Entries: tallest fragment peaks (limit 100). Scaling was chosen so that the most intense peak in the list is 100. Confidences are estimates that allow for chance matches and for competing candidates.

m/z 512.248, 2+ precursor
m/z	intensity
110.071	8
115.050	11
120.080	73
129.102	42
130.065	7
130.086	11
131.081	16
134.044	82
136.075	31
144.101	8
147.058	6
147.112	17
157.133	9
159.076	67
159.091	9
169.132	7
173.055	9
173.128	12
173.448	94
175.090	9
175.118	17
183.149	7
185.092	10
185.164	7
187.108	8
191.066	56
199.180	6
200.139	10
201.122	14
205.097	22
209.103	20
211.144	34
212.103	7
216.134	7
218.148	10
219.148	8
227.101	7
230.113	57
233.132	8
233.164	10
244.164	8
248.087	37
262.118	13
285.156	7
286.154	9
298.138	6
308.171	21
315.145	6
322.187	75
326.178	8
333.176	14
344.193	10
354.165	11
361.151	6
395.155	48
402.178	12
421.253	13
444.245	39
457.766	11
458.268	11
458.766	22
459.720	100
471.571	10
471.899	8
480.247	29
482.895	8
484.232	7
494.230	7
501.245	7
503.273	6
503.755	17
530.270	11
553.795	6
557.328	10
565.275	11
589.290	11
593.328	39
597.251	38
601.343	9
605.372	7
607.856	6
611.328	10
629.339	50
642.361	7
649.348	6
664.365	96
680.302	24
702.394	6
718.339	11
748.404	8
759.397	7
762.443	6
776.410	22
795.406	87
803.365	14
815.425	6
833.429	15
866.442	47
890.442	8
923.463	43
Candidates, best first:
1) KSQWVFGGD	0.99
Calculated monoisotopic mass: 1022.4821 Da
Share of listed intensity explained: 26%
Peptide ends: one end was not made by the enzyme
Fragment assignments:
y1	134.04
y2	191.07
y3	248.09
y4	395.16
y6	680.30
b2	216.13
b3	344.19
b4	530.27
b5	629.34
b6	776.41
b7	833.43
b8	890.44
y2-H2O	173.06
b3-H2O	326.18
b5-H2O	611.33
b7-H2O	815.43
a5	601.34
internal FGG	262.12
internal SQW	402.18
internal SQWV	501.25
imm F	120.08
imm W	159.09

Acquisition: The sample: material: cell lysate; treatment: vehicle (DMSO); time: 4 h. Enzyme: trypsin. The peptides were measured on Orbitrap Fusion.